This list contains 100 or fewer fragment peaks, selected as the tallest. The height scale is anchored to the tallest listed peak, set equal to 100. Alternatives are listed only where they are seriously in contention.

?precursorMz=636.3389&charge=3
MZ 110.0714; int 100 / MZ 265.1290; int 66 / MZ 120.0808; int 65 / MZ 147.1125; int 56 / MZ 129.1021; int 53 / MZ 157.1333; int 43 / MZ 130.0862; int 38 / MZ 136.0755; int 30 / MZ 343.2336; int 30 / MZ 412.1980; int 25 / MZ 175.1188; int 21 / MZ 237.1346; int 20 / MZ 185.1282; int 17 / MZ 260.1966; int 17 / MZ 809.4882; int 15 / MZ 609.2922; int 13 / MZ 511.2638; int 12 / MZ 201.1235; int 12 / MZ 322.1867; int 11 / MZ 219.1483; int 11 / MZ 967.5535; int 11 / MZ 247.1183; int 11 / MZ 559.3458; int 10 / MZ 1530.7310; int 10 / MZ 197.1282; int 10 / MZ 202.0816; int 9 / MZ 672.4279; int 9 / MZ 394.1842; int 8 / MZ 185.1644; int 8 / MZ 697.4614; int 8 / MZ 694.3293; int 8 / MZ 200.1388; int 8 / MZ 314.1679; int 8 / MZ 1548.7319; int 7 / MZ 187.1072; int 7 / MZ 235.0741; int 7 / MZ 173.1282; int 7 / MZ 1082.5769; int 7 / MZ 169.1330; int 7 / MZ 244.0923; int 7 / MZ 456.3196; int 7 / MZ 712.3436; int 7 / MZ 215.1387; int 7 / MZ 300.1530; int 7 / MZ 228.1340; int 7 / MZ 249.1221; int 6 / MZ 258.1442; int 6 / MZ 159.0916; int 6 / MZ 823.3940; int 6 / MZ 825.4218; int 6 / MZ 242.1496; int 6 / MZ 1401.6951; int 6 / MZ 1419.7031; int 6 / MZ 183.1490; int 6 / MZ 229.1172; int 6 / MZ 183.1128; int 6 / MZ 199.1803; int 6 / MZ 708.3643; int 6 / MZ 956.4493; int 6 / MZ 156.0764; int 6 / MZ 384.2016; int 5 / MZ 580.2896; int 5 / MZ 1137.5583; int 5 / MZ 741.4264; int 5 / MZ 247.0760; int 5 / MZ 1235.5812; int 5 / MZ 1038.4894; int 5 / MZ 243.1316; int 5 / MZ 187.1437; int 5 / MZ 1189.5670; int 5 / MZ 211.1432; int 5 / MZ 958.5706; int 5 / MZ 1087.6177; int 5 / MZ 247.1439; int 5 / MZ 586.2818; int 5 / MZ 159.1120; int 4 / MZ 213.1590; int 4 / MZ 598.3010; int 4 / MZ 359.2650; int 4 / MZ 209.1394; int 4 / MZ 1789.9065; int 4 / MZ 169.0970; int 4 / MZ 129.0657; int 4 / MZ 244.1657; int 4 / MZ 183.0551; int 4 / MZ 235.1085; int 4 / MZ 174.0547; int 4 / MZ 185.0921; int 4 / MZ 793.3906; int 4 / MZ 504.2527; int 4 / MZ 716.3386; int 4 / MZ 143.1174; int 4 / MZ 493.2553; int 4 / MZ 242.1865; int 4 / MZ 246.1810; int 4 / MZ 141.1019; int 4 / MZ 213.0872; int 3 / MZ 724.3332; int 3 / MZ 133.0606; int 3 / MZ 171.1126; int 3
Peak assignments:
y1: 147.1125
y2: 260.1966
y3: 359.2650
y5: 559.3458
y6: 672.4279
y7: 809.4882
y9: 967.5535
y10: 1082.5769
b2: 265.1290
b3: 412.1980
b4: 511.2638
b5: 598.3010
b6: 712.3436
b7: 825.4218
b11: 1235.5812
b13: 1419.7031
b14: 1548.7319
y1-H2O: 129.1021
y1-NH3: 130.0862
y2-H2O: 242.1865
b2-H2O: 247.1183
b3-H2O: 394.1842
b4-H2O: 493.2553
b5-H2O: 580.2896
b6-H2O: 694.3293
b11-H2O^2: 609.2922
b13-H2O: 1401.6951
b14-H2O: 1530.7310
a2: 237.1346
a3: 384.2016
int(LA-CO): 157.1333
int(VS-CO): 159.1120
int(VS-H2O): 169.0970
int(LA): 185.1282
int(VL-CO): 185.1644
int(VS): 187.1072
int(NI-CO): 200.1388
int(ID-CO): 201.1235
int(SN): 202.0816
int(VL): 213.1590
int(FV-CO): 219.1483
int(NI): 228.1340
int(ID): 229.1172
int(FV): 247.1439
int(AEV): 300.1530
int(LAE): 314.1679
int(HLA): 322.1867
imm H: 110.0714
imm F: 120.0808
Peptide: (fo)-VHFVSNIDGTHLAEVLK
Confidence: 85%
Molecular formula: C86H135N23O26; Error: +0.0 ppm; Matched intensity: 71%; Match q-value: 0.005

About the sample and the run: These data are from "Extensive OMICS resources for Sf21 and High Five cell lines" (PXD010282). Species in the dataset: Spodoptera frugiperda and Trichoplusia ni. Sample conditions: strain: Sf21; material: cells; extract: tryptic peptides, high pH reversed-phase prefractionated; method: MaxQuant Andromeda peak list, HCD FTMS. Protease: trypsin. Charge deconvolution was applied to those fragments whose charge was readable.